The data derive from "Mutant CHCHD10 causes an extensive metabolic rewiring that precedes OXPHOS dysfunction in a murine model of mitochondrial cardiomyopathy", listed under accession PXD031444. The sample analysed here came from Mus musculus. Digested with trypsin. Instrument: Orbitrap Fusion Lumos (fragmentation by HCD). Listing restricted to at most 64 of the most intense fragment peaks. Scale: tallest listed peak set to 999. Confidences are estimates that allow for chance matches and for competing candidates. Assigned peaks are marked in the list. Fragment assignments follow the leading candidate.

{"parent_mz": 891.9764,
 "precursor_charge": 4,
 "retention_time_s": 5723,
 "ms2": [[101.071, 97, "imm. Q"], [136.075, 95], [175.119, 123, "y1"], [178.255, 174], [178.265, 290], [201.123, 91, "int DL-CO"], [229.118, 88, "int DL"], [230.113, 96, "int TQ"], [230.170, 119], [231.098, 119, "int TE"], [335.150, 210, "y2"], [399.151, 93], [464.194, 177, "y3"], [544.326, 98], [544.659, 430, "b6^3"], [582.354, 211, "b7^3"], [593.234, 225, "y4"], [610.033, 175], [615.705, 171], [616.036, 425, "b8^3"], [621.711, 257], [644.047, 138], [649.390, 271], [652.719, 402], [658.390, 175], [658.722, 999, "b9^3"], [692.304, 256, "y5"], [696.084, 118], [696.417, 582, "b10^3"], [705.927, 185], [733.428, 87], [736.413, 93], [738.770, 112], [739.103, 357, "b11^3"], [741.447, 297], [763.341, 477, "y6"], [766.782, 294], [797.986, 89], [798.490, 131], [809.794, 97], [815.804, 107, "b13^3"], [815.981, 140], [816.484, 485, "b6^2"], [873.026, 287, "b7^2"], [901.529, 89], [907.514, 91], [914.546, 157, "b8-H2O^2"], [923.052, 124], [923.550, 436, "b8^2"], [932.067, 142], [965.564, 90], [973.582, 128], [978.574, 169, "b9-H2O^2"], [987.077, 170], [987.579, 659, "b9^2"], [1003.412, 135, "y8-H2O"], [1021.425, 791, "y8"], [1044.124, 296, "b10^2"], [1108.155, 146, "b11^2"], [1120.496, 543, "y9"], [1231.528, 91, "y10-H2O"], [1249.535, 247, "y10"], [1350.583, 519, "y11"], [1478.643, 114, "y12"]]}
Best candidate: [+304.2071]-K[+304.2071]K[+304.2071]MESDLTQLQTEVEEAVQ[+0.9840]EC[+57.0215]R - 0.99
Molecular formula: C132[13C]21H257N33[15N]6O52S2
Monoisotopic mass: 3563.8633 Da
Precursor mass error: +3.7 ppm
Backbone bonds with an ion: 15 of 21
From protein: Myosin-6 (Myh6, Q02566)
Order not fixed by the main ion series: K1-D6